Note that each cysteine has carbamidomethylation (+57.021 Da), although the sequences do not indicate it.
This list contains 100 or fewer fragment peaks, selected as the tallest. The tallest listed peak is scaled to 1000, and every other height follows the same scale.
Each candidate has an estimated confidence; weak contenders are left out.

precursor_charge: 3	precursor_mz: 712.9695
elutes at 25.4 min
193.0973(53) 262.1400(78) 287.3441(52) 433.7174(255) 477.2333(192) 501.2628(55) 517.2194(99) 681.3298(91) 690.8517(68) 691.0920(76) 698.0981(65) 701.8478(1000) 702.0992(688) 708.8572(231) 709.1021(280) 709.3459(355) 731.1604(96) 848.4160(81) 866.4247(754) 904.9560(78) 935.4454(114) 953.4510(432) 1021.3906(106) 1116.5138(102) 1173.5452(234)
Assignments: y2 +DK = 262.1400; y7 = 866.4247; y7++ = 433.7174; y8 +S = 953.4510; y8++ = 477.2333; y9 +Y = 1116.5138; y10 +G = 1173.5452; b3 +CNK(+114.04) = 517.2194; b8 = 1021.3906; y4-H2O = 501.2628; y7-H2O = 848.4160; y8-H2O = 935.4454
Proposed peptide: CNK(+114.04)SCEAGYSPSYKEDK
Assignment confidence: 90%
Explained intensity: 44% | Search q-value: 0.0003 | From protein: Cathepsin B (Ctsb, P10605) | Taxon: Mus musculus | Neutral mass: 2135.887 Da | Residues whose order the peaks leave open: C1-K3, S4-A7, P11-E15, D16-K17

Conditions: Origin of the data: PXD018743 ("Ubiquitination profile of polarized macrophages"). This one is from Mus musculus. Recorded for this sample: material: macrophages; treatment: lipopolysaccharide; extract: K-ε-GG ubiquitin remnant peptide enrichment. The digestion used trypsin. MS2 spectra: HCD, acquired on Q Exactive.